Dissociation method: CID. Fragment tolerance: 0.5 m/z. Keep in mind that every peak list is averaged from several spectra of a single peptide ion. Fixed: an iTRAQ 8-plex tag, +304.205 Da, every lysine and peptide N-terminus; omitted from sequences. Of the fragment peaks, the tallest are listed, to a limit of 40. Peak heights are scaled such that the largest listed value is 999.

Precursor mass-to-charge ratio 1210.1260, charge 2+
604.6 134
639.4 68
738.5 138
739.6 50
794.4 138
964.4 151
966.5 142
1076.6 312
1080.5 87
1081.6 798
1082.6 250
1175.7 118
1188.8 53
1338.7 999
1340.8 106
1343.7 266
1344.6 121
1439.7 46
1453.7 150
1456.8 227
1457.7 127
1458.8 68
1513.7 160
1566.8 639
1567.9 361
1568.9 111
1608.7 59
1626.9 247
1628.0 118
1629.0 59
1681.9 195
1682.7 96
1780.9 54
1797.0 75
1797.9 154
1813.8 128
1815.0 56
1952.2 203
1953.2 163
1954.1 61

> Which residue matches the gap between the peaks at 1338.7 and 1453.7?
gap=115.0; residue=aspartate (D); residue mass=115.0

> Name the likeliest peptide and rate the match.
YGNVDLDYVLGIGGFDLER
Confidence: firm

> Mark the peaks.
b3 = 639.4 | b4 = 738.5 | b4 iso1 = 739.6 | b6 = 966.5 | y10 = 1076.6 | b7 = 1081.6 | b7 iso1 = 1082.6 | y11 = 1175.7 | y12 = 1338.7 | b9 = 1343.7 | b9 iso1 = 1344.6 | b10-17 = 1439.7 | y13 = 1453.7 | b10 = 1456.8 | b10 iso1 = 1457.7 | b11 = 1513.7 | y14 = 1566.8 | y14 iso1 = 1567.9 | b12-18 = 1608.7 | b12 = 1626.9 | b12 iso1 = 1628.0 | y15 = 1681.9 | y15 iso1 = 1682.7 | y16 = 1780.9 | y18 = 1952.2 | y18 iso1 = 1953.2

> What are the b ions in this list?
b3, b4, b6, b7, b9, b10, b11 and b12.

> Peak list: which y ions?
y10, y11, y12, y13, y14, y15, y16 and y18.